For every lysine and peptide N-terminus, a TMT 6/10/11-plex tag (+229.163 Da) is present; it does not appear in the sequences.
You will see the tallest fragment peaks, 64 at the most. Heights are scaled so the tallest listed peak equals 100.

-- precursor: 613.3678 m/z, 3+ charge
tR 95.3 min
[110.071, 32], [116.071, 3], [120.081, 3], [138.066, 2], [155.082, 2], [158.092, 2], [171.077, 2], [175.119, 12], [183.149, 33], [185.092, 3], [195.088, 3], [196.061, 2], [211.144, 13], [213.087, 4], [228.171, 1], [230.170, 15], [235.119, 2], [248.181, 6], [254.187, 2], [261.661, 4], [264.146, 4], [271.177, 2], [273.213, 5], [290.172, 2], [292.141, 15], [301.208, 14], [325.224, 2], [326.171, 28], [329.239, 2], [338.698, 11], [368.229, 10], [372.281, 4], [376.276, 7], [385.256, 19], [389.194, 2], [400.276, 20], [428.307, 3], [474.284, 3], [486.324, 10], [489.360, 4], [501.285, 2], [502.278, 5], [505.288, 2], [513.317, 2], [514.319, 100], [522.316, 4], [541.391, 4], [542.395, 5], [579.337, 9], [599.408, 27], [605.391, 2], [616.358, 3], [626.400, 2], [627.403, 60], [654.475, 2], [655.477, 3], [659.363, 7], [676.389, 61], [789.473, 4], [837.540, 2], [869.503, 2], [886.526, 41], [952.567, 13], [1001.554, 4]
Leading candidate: AVNIPLDPLPGHPLR (0.99)
Mods: only the fixed ones
Mass error: +2.1 ppm
Backbone bonds with an ion: 12 of 14
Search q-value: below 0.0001
From protein: Zinc finger CCCH domain-containing protein 4 (ZC3H4, Q9UPT8)
Location: 936-950
Peak annotations: 514.32 b3; 676.39 y6; 627.40 b4; 886.53 y8; 183.15 internal IP-CO; 110.07 imm. H; 326.17 internal PLD; 599.41 a4; 400.28 b2; 385.26 y3; 230.17 intact tag; 292.14 internal PGH; 301.21 b1; 211.14 internal IP; 952.57 b7; 175.12 y1; 338.70 y6^2; 368.23 y3-NH3; 486.32 a3; 579.34 y5; 659.36 y6-NH3; 502.28 internal PLPGH; 273.21 a1; 261.66 y4^2; 372.28 a2; 522.32 y4; 789.47 y7; 213.09 internal DP; 1001.55 y9; 185.09 internal DP-CO; 195.09 internal GH; 837.54 b6; 869.50 y8-NH3; 505.29 y4-NH3; 235.12 internal HP; 389.19 internal PGHP; 155.08 internal PG; 271.18 y2-NH3; 290.17 y5^2; 158.09 y1-NH3; 501.29 y9^2

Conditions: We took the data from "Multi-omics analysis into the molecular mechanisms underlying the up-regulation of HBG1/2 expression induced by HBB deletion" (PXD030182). Organism of origin: Homo sapiens. Cleavage enzyme: trypsin. Fragment spectra were generated by HCD and measured on LTQ Orbitrap.